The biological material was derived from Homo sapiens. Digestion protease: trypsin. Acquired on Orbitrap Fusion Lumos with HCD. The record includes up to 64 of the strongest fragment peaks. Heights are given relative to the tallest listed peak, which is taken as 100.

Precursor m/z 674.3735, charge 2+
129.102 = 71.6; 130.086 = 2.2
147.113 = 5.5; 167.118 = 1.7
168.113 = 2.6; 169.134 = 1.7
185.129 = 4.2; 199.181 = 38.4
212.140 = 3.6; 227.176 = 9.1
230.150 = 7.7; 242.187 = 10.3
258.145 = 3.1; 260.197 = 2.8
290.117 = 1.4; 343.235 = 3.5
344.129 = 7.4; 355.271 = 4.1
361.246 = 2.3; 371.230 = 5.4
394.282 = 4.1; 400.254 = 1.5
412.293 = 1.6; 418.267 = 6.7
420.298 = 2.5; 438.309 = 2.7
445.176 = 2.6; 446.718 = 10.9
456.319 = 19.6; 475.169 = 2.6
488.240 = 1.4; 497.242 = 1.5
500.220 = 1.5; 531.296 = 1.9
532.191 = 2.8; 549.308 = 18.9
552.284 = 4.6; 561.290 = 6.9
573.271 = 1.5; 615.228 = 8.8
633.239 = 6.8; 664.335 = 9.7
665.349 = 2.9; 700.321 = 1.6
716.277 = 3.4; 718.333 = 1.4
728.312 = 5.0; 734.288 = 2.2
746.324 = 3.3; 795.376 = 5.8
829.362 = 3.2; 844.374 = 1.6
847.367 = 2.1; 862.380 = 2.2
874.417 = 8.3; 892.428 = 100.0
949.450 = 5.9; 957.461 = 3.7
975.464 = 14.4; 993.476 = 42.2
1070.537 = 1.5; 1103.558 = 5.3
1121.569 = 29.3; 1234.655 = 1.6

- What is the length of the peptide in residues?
  Residue count: 12.

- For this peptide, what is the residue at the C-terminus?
  It is lysine (K).

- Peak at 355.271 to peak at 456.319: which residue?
  A gap of 101.048 fits threonine (T), residue mass 101.048.

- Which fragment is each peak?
  147.113 [y1+]; 260.197 [y2+]; 361.246 [y3+]; 418.267 [y4+]; 549.308 [y5+]; 664.335 [y6+]; 795.376 [y7+]; 892.428 [y8+]; 446.718 [y8++]; 993.476 [y9+]; 497.242 [y9++]; 1121.569 [y10+]; 561.290 [y10++]; 1234.655 [y11+]; 227.176 [b2+]; 355.271 [b3+]; 456.319 [b4+]; 129.102 [y1-H2O+]; 130.086 [y1-NH3+]; 242.187 [y2-H2O+]; 343.235 [y3-H2O+]; 400.254 [y4-H2O+]; 531.296 [y5-H2O+]; 874.417 [y8-H2O+]; 975.464 [y9-H2O+]; 488.240 [y9-H2O++]; 1103.558 [y10-H2O+]; 552.284 [y10-H2O++]; 438.309 [b4-H2O+]; 1070.537 [b10-H2O+]; 199.181 [a2+]; 212.140 [internal KT-H2O]; 230.150 [internal KT]; 290.117 [internal MGT]; 344.129 [internal PMD]; 445.176 [internal TPMD]; 475.169 [internal PMDM]; 532.191 [internal PMDMG]; 633.239 [internal PMDMGT]

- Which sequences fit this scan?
  1. IIKTPMDMGTIK - 0.99

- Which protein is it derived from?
  Bromodomain-containing protein 4 (BRD4, O60885), residues 100 to 111.